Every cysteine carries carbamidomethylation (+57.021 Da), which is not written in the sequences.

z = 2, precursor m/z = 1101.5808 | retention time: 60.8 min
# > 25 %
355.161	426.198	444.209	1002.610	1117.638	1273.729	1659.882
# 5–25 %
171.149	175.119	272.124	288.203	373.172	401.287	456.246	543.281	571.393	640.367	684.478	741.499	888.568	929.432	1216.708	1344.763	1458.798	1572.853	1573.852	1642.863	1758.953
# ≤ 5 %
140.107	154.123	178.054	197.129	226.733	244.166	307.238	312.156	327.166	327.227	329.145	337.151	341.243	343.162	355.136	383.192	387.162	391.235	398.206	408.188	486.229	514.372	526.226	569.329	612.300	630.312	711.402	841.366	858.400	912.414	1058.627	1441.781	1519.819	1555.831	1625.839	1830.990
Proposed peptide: (+43.01)-DLTAVSNNAGVDNFGLGLLLR
Match confidence: likely, 65%
Runners-up: anything else [long shot, 35%]
Neutral mass: 2201.147 Da
Ion assignments: y1+ 175.12, y2+ 288.20, y3+ 401.29, y4+ 514.37, y5+ 571.39, y6+ 684.48, y7+ 741.50, y8+ 888.57, y9+ 1002.61, y10+ 1117.64, y11+ 1216.71, y12+ 1273.73, y13+ 1344.76, y14+ 1458.80, y15+ 1572.85, y16+ 1659.88, y17+ 1758.95, b2+ 272.12, b3+ 373.17, b4+ 444.21, b5+ 543.28, b6+ 630.31, b8+ 858.40, b9+ 929.43, y14-NH3+ 1441.78, y15-NH3+ 1555.83, y16-NH3+ 1642.86, b3-H2O+ 355.16, b4-H2O+ 426.20, b6-H2O+ 612.30, b8-NH3+ 841.37, b9-NH3+ 912.41, int(VDN) 329.15, int(AGVD) 343.16, int(SNNA) 387.16, y15+ M+1 1573.85

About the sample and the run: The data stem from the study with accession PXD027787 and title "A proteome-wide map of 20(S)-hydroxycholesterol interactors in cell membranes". Organism(s): Mus musculus. Experimental condition: strain: NIH3T3; material: cell lysate; extract: biotinylated 20(S)-hydroxycholesterol probe pulldown. The peptides come from proteins digested with trypsin. Which fragmentation method? HCD.